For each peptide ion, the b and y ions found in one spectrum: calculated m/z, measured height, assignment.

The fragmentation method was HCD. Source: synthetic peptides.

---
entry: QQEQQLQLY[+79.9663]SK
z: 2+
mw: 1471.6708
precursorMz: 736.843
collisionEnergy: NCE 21
mz: [590.2585,477.1745,234.1448,831.4012,257.1244,1216.5609,959.4598,883.4268,386.1670,608.7841,147.1128,544.2628,514.2256,755.3682,672.8134,996.5109,1087.5183,642.2842,1239.5405]
rel_int: [999,969,659,649,320,320,300,290,280,240,230,230,190,150,130,120,70,50,50]
assignment: ["y4","y3","y2","y6","b2","y9","y7","b7","b3","y9 2+","y1","y8 2+","b4","b6","y10 2+","b8","y8","b5","b9"]

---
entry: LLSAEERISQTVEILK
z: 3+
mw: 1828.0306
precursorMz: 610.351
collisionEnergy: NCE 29
mz: [801.9385,858.4805,227.1754,758.4225,722.9039,260.1969,658.3826,147.1128,314.2074,373.2809,502.3235,1456.7642,593.8613,702.4396]
rel_int: [999,130,120,90,70,50,50,40,20,20,20,20,10,10]
assignment: ["y14 2+","y15 2+","b2","y13 2+","y12 2+","y2","y11 2+","y1","b3","y3","y4","b13","y10 2+","y6"]

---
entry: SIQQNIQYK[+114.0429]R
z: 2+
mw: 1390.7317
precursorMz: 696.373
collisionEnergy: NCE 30
mz: [708.3787,935.5057,1063.5643,580.3202,821.4628,1191.6229,201.1234,175.1190,329.1819,417.2568,596.3151,571.2834,684.3675,457.2405,411.2350,468.2565,532.2858,652.8571,812.4261]
rel_int: [999,839,809,480,480,370,260,250,230,210,130,100,100,60,20,20,20,20,20]
assignment: ["y4","y6","y7","y3","y5","y8","b2","y1","b3","y2","y8 2+","b5","b6","b4","y5 2+","y6 2+","y7 2+","y9 2+","b7"]

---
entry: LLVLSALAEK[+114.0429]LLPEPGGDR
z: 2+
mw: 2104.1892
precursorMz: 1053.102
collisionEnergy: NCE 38
mz: [727.3369,501.2416,227.1754,1395.7227,840.4210,953.5051,326.2438,1324.6855,1195.6429,1508.8068,175.1190,1666.8759,597.3970,1579.8439,1779.9600,710.4811,439.3279,630.2842,290.1459,404.1888]
rel_int: [999,799,539,460,370,300,260,250,240,210,200,200,100,100,90,50,40,40,30,30]
assignment: ["y7","y5","b2","y12","y8","y9","b3","y11","y10","y13","y1","y15","b6","y14","y16","b7","b4","y6","y2","y4"]

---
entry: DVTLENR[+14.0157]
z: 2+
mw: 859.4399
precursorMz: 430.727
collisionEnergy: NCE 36
mz: [646.3519,432.2201,303.1775,545.3042,189.1346,215.1026,316.1503,273.1557]
rel_int: [999,639,500,410,320,280,50,20]
assignment: ["y5","y3","y2","y4","y1","b2","b3","y4 2+"]

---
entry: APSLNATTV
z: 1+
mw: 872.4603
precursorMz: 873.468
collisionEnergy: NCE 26
mz: [554.2933,483.2562,655.3409,756.3887,369.2133,802.4305,505.2617,256.1292,618.3457,169.0972,320.1816,705.3777,219.1339,391.2187]
rel_int: [999,769,669,360,170,160,150,120,100,70,70,40,30,10]
assignment: ["b6","b5","b7","b8","b4","y8","y5","b3","y6","b2","y3","y7","y2","y4"]

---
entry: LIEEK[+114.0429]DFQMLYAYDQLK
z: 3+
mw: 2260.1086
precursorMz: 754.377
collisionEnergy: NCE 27
mz: [900.4462,737.3828,666.3457,1013.5302,227.1754,1144.5707,1017.9775,559.2798,624.8001,1117.5524,503.2824,1248.5929,888.9349,356.2180,450.7267,388.2554,681.3421,953.4562,1361.6770,147.1128,485.2606,727.3985,989.4938,1272.6293,842.4254,1074.5195,1534.7246,260.1969,507.2687,1419.6978,495.2505,572.7890,762.8738]
rel_int: [999,589,360,310,290,200,170,120,120,120,110,110,70,60,60,50,50,50,50,40,40,40,40,40,30,30,30,20,20,20,10,10,10]
assignment: ["y7","y6","y5","y8","b2","y9","y15 2+","b8 2+","b9 2+","b8","y4","b9","y13 2+","b3","y7 2+","y3","b10 2+","y14 2+","b10","y1","b4","b5","b7","y10","b6","y16 2+","y12","y2","y8 2+","y11","b7 2+","y9 2+","b11 2+"]

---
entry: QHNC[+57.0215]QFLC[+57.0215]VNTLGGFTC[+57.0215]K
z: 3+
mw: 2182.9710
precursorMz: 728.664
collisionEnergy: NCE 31
mz: [669.3025,997.4772,782.3865,815.3253,883.4342,928.4094,307.1435,668.2569,612.2810,408.1911,1096.5455,1088.4401,1256.5762,147.1128,544.7236,555.2595,334.6321,540.1984,266.1248,464.7083,1187.5084,594.2579,701.8032,1369.6603]
rel_int: [999,500,420,340,280,270,250,220,210,200,170,130,130,120,110,90,80,80,70,60,60,30,30,20]
assignment: ["y6","y9","y7","b6","y8","b7","y2","b5","y5","y3","y10","b8","y11","y1","b8 2+","y4","b5 2+","b4","b2","b7 2+","b9","b9 2+","b11 2+","y12"]

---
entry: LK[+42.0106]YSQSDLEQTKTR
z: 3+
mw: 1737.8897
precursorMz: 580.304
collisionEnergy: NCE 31
mz: [728.3574,646.8257,284.1969,1077.5535,633.3679,762.4105,813.4101,875.4945,990.5214,505.3093,539.2804,603.3097,438.2509,276.1666,404.2616,447.2602,1205.6121,1292.6440,864.4098,175.1190,495.7644,381.7089,662.3508]
rel_int: [999,569,539,370,290,270,200,190,170,150,140,140,110,90,70,70,70,70,60,50,50,20,10]
assignment: ["y12 2+","y11 2+","b2","y9","y5","y6","y13 2+","y7","y8","y4","y9 2+","y10 2+","y7 2+","y2","y3","b3","y10","y11","b7","y1","y8 2+","y6 2+","b5"]

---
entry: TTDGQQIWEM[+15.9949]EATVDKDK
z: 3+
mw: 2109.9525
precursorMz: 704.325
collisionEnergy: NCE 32
mz: [203.1026,1367.6147,954.9359,684.3110,505.2617,776.4149,1052.4928,905.4575,1181.5354,390.2347,147.1128,897.4224,262.1397,740.8530,744.3522,604.3301,1005.4597,1480.6989,804.8823,631.2682,526.7501]
rel_int: [999,914,786,701,638,617,553,531,489,468,446,446,425,361,319,298,234,191,170,149,106]
assignment: ["b2","y11","y16 2+","y11 2+","y4","y7","y9","y8","y10","y3","y1","y15 2+","y2","y12 2+","b7","y5","y17 2+","y12","y13 2+","b6","y9 2+"]

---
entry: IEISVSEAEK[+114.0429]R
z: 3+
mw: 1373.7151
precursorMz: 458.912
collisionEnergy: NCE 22
mz: [566.8015,243.1339,631.3228,617.3365,510.2594,833.4112,546.2994,466.7434,417.2092,746.3792,309.1719,417.2568,1019.5116,356.2180,932.4796,443.2500,175.1190,373.6932,542.3184,758.3931,629.3505,209.1321,273.6534,958.4728]
rel_int: [999,539,360,280,270,230,190,120,110,100,90,90,60,50,50,40,30,30,30,30,20,10,10,10]
assignment: ["y9 2+","b2","y10 2+","y4","y8 2+","y6","y3","y7 2+","y6 2+","y5","y4 2+","y2","y8","b3","y7","b4","y1","y5 2+","b5","b7","b6","y2 2+","y3 2+","b9"]

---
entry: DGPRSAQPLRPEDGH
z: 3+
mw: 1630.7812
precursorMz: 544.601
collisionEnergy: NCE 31
mz: [738.8631,710.3524,156.0768,213.0982,652.8389,681.8473,539.7913,554.2205,712.3373,460.7329,584.2787,328.1252,920.4584,356.6723,277.6139,405.1987,922.4741]
rel_int: [999,899,866,566,333,183,166,166,133,117,100,67,67,50,33,17,17]
assignment: ["b14 2+","b13 2+","y1","y2","b12 2+","y12 2+","b10 2+","y5","b7","y8 2+","b6","y3","y8","b7 2+","y5 2+","b8 2+","b9"]

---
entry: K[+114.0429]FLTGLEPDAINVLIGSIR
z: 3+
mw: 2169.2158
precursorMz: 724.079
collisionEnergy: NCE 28
mz: [658.4246,871.5359,545.3406,903.4935,432.2565,634.3721,1186.6102,756.9065,774.4509,593.8088,707.3723,757.4930,984.6201,1267.7368,375.2350,661.3668,650.3508,1299.6943,503.2976,558.2902,604.3453,1115.5731,813.4485,1170.6841,390.2136,1055.6571,1413.7373,175.1190,288.2030,436.2716,452.2504,492.8137,834.4700]
rel_int: [999,809,689,669,639,490,340,320,250,230,220,220,140,120,110,110,100,100,90,70,70,70,60,60,50,50,50,40,20,20,20,20,20]
assignment: ["y6","y8","y5","b7","y4","y12 2+","b10","b13 2+","b6","b10 2+","b12 2+","y7","y9","y12","y3","b5","b11 2+","b11","b3","b9 2+","b4","b9","b14 2+","y11","b2","y10","b12","y1","y2","y8 2+","b7 2+","y9 2+","y16 2+"]